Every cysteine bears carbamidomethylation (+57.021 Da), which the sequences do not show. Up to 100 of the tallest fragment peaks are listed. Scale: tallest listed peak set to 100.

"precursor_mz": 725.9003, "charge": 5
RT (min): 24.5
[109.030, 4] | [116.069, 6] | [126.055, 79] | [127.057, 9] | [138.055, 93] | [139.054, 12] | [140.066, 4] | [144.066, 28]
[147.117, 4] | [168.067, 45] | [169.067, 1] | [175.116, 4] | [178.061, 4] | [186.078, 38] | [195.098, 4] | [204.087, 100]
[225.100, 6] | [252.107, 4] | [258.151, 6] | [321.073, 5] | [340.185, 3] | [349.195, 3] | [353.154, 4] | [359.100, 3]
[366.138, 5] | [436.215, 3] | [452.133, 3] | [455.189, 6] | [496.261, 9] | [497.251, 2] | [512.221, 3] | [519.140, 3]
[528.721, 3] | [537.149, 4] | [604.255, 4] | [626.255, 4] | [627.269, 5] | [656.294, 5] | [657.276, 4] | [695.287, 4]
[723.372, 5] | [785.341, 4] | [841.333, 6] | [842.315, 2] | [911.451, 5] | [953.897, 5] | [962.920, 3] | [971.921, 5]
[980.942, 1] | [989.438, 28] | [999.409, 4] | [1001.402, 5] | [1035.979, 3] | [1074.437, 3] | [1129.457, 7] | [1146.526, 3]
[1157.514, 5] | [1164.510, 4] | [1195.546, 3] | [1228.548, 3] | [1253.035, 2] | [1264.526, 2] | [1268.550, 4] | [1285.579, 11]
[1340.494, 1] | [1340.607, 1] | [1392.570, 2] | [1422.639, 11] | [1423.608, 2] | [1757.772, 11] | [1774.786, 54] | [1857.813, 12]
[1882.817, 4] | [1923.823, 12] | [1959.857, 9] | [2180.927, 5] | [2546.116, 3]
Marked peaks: 175.116 y1, 496.261 y4, 656.294 y5, 785.341 y6, 1157.514 y9, 1228.548 y10, 1285.579 y11, 1422.639 y12, 252.107 b2, 353.154 b3, 1268.550 y11-NH3, 138.055 ox HexNAc fragment, 144.066 ox HexNAc fragment, 168.067 ox HexNAc-2H2O, 186.078 ox HexNAc-H2O, 204.087 ox HexNAc, 366.138 ox HexHexNAc, 989.438 Y1(2+), 1253.035 Y4(2+), 1774.786 Y0, 2180.927 Y2, 225.100 int SH
Assignment: NHTHGACLVECPSHR, glycosylated (about 1851 Da of glycan, composition uncertain)
Reliability: 0.90
Observed mass: 3624.465 Da

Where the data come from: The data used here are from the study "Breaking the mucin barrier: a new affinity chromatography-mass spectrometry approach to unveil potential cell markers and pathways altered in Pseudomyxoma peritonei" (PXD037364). Organisms in this study: Homo sapiens and Trypanosoma cruzi cruzi. The study develops an affinity chromatography protocol to deplete glycoproteins, albumin and immunoglobulins from mucinous pseudomyxoma peritonei tumours so that their proteome can be measured. Soft and hard mucin samples from low- and high-grade tumours were compared with control appendix and normal colon tissue by SWATH label-free quantification. The protease used was trypsin. Instrument | TripleTOF 6600.